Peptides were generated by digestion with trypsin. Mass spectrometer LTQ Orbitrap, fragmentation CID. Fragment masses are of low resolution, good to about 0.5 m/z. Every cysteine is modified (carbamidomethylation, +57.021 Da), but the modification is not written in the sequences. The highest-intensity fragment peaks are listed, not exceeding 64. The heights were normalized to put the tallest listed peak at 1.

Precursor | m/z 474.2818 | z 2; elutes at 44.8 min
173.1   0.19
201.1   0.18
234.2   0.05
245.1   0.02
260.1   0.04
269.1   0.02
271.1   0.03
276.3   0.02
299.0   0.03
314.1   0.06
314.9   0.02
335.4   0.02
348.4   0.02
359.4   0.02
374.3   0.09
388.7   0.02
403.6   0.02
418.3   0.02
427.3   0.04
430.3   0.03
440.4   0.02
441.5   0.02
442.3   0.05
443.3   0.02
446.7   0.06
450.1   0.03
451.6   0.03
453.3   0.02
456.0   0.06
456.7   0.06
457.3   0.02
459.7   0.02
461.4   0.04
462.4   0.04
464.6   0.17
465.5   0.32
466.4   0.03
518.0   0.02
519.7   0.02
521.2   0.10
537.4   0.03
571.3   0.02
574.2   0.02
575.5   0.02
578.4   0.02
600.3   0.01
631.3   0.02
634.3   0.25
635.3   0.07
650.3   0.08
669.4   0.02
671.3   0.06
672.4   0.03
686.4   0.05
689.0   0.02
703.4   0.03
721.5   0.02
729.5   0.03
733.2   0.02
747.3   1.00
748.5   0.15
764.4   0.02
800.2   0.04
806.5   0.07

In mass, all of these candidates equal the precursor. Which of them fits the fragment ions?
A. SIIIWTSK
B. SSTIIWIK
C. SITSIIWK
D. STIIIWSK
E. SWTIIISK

SIIIWTSK, option A.

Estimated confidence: 99%
Peak annotations: [(173.1, "a2"), (201.1, "b2"), (314.1, "b3"), (374.3, "y6(2+)"), (427.3, "b4"), (465.5, "parent-18(2+)"), (521.2, "y4"), (634.3, "y5"), (635.3, "y5 M+1"), (747.3, "y6"), (748.5, "y6 M+1")]